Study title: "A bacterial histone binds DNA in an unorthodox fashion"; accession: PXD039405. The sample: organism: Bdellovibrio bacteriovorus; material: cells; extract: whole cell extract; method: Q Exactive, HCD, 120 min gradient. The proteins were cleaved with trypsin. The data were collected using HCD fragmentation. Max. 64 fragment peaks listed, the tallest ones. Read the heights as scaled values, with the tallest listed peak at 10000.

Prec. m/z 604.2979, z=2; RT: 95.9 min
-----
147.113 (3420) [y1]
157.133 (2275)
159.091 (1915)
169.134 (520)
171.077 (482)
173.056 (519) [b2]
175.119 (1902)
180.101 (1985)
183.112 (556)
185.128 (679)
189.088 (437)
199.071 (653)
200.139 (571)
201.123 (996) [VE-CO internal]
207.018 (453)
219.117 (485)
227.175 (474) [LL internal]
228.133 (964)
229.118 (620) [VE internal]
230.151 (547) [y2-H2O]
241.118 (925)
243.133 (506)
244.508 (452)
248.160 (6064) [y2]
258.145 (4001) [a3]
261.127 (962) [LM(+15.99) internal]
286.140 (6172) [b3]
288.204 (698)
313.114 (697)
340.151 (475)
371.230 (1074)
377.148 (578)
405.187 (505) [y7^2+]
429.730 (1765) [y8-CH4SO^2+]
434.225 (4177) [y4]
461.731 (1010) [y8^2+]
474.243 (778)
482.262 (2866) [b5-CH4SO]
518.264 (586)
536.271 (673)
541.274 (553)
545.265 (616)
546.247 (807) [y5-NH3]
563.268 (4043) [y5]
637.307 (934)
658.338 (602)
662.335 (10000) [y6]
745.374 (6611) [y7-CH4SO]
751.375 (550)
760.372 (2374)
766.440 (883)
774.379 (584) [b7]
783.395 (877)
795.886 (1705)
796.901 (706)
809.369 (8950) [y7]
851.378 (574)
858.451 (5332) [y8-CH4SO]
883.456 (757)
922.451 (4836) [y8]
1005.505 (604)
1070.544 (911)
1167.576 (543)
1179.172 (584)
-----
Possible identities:
* N(+0.98)GLLM(+15.99)VEGETK (98%)
PTMs: deamidation on N1 and oxidation on M5
Formula: C50H86N12O20S
Calculated mass: 1206.5802 Da
Matched intensity: 68%
Taxon: Bdellovibrio bacteriovorus
Measured neutral mass: 1206.581 Da
Order not shown by the fragments: N1-G2, G8-E9